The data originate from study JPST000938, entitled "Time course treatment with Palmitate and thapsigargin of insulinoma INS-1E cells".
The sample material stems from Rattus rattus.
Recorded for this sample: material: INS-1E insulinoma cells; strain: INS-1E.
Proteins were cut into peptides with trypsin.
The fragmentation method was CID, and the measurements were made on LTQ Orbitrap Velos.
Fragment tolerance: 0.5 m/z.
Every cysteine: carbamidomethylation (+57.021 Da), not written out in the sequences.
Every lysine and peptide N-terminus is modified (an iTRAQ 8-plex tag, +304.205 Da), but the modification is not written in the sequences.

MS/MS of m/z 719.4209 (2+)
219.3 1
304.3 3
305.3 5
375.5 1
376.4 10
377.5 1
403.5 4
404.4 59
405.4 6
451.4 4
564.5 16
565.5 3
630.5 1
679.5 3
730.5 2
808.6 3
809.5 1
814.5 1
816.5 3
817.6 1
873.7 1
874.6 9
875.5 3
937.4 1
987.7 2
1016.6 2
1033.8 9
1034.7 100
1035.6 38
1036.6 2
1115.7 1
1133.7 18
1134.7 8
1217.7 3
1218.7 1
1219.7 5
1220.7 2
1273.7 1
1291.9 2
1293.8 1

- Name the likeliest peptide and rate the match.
  VPEEDLK - 99%

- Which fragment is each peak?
  376.4: a1, 404.4: b1, 405.4: b1 isotope, 451.4: y1, 564.5: y2, 565.5: y2 isotope, 630.5: b3, 679.5: y3, 808.6: y4, 809.5: y4 isotope, 874.6: b5, 875.5: b5 isotope, 987.7: b6, 1016.6: y6-H2O, 1034.7: y6, 1035.6: y6 isotope

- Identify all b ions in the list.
  b1, b3, b5 and b6.

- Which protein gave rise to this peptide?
  T-complex protein 1 subunit eta (Cct7, A0A8I6AR12, Rattus norvegicus), residues 314 to 320 (not unique: other genes encoding it, 1).

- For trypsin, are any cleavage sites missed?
  No site was missed.

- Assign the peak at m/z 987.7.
  The signal at m/z 987.7 corresponds to b6, namely the first 6 residues (VPEEDL), charge 1+.